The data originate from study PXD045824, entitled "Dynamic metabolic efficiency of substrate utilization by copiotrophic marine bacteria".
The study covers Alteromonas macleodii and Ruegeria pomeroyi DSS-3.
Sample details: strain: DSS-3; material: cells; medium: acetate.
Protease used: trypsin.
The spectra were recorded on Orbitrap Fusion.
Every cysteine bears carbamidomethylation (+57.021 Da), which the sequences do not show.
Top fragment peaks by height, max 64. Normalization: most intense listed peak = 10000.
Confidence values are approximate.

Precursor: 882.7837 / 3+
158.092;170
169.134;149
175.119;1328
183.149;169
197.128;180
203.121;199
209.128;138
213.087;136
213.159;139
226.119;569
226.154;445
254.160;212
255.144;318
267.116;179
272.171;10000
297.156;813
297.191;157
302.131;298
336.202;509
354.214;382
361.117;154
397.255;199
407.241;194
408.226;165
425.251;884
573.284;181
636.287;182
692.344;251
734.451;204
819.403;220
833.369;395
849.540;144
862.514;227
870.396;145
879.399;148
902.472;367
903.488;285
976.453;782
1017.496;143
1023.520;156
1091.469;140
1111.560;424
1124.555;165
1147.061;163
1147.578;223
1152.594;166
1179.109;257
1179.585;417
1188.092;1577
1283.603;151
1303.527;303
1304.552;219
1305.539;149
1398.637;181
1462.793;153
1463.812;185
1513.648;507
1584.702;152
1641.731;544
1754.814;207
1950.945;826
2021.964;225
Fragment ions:
| m/z | ion |
|---|---|
| 175.12 | y1+ +R |
| 272.17 | y2+ +P |
| 1111.56 | y20++ |
| 1147.06 | y21++ +A |
| 226.15 | b2+ +KP |
| 354.21 | b3+ +Q |
| 425.25 | b4+ +A |
| 734.45 | b7+ +PVI |
| 862.51 | b9+ +GA |
| 1188.09 | b22++ |
| 158.09 | y1-NH3+ |
| 254.16 | y2-H2O+ |
| 255.14 | y2-NH3+ |
| 209.13 | b2-NH3+ |
| 336.20 | b3-H2O+ |
| 407.24 | b4-H2O+ |
| 408.23 | b4-NH3+ |
| 1179.59 | b22-NH3++ |
| 397.26 | a4+ |
| 169.13 | PV-CO internal |
| 197.13 | PV internal |
| 213.09 | DP internal |
| 213.16 | VI internal |
| 226.12 | PQ internal |
| 297.16 | PQA internal |
Sequence: KPQAPVIGAPIPEEDMEMLGRDPR - 90%
Monoisotopic mass: 2645.3305 Da
Precursor error: -0.5 ppm
Matched intensity: 68%
Precursor neutral mass: 2645.329 Da
Residues the ladder does not order: K1-P2, P5-I7, G8-A9, P10-D22